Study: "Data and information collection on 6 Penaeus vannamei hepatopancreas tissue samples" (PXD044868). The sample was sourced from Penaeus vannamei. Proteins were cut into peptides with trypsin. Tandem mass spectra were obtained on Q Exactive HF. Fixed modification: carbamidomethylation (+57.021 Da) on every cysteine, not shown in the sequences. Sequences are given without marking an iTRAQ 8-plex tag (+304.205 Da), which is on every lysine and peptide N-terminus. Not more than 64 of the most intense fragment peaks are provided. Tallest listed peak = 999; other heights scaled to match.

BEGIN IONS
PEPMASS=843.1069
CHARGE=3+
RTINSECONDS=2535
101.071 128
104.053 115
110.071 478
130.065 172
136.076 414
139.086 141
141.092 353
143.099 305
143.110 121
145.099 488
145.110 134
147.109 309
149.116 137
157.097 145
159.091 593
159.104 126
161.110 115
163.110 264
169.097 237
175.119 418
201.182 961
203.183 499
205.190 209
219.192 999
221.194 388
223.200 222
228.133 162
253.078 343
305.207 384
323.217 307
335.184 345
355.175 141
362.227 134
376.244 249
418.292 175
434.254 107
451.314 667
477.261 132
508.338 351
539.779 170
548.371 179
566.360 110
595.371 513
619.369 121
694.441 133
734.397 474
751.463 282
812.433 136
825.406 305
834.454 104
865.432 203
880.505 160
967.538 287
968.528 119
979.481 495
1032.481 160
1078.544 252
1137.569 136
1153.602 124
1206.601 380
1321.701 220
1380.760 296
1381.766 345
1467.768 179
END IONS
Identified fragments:
451.314 y1
508.338 y2
595.371 y3
694.441 y4
751.463 y5
880.505 y6
967.538 y7
1153.602 y8
1321.701 y10
619.369 b4
734.397 b5
865.432 b6
979.481 b7
1078.544 b8
1206.601 b9
355.175 internal PAW
101.071 imm(Q)
104.053 imm(M)
159.091 imm(W)
First choice: GGSLDMNVQPAWSEGVSGK (very high)
Mods: only the fixed ones; Calculated mass: 2526.2998 Da; Mass error: -0.4 ppm; Share of listed intensity explained: 32%; Backbone bonds with an ion: 14 of 18; Measured neutral mass: 2526.299 Da